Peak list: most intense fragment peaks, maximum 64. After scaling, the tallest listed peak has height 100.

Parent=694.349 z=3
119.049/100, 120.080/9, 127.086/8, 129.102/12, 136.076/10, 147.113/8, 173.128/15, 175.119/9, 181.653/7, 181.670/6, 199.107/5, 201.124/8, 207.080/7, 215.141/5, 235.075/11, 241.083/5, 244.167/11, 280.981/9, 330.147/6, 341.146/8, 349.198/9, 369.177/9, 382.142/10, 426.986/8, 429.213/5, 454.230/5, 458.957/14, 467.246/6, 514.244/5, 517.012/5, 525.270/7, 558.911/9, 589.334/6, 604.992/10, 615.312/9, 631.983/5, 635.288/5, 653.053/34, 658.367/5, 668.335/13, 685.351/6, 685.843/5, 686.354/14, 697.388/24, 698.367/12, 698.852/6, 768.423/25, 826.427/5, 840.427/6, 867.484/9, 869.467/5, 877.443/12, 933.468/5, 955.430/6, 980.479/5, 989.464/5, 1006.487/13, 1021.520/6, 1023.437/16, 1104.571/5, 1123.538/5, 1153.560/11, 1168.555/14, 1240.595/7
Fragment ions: y1-H2O (129.102), immonium Y (136.076), y1 (147.113), y2 (244.167), int PNE (341.146), y6++ (349.198), int PGVD (369.177), b4 (429.213), int PNEL (454.230), b6 (615.312), b7-H2O (668.335), b7 (686.354), y6 (697.388), y7 (768.423), b9 (840.427), y8 (867.484)
Rank 1: PAPYSVAPGVDC[Carbamidomethyl]VAPNELPK, 90%
Mods: carbamidomethylation on C12
Elemental formula: C93H145N23O29S
Explained intensity: 26%
Measured neutral mass: 2080.025 Da
Residues whose order the peaks leave open: P1-Y4, S5-V6, P8-G9, V10-C12, P15-L18

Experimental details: The sample under study is from Mycobacterium tuberculosis H37Rv. Proteolytic enzyme: trypsin. Note that the instrument was Orbitrap Eclipse.